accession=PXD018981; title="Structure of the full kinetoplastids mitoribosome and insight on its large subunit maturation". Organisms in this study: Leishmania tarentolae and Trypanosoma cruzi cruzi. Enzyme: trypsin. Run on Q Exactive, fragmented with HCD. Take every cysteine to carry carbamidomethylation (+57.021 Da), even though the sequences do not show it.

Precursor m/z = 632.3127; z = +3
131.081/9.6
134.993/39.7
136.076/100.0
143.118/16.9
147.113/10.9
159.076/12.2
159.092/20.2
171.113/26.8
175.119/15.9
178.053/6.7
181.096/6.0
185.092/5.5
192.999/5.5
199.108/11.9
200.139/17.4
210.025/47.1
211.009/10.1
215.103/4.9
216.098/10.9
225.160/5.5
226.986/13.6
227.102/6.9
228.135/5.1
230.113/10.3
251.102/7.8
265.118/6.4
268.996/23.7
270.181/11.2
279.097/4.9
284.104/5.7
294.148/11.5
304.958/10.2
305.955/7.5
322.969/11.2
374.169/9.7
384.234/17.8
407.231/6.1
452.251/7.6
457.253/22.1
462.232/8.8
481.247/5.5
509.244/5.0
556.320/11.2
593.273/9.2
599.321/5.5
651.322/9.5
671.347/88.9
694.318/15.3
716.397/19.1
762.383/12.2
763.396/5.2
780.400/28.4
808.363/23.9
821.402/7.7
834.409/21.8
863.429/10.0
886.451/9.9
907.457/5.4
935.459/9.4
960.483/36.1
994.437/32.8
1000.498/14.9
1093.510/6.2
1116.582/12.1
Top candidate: RSAAAVDYTPTYFAAYK
Confidence: 90%
Modified residues: none; Theoretical neutral mass: 1893.9261 Da; Mass error: -5.2 ppm; Matched intensity: 35%; Taxon: Leishmania tarentolae; Residues the ladder does not order: R1-A5, A14-Y16
Peak labels:
y1	147.113
y4	452.251
y5	599.321
y6	762.383
y7	863.429
y8	960.483
b5	457.253
b6	556.320
b7	671.347
b8	834.409
b9	935.459
a9	907.457
internal-SAA	230.113
imm(Y)	136.076
Looks chimeric with: GLVWNTMASER, 2+, precursor 632.31. Ions: b2 171.113, y1 175.119, b3 270.181, y4 462.232, y5 593.273, y6 694.318, y7 808.363, y8 994.437, y9 1093.510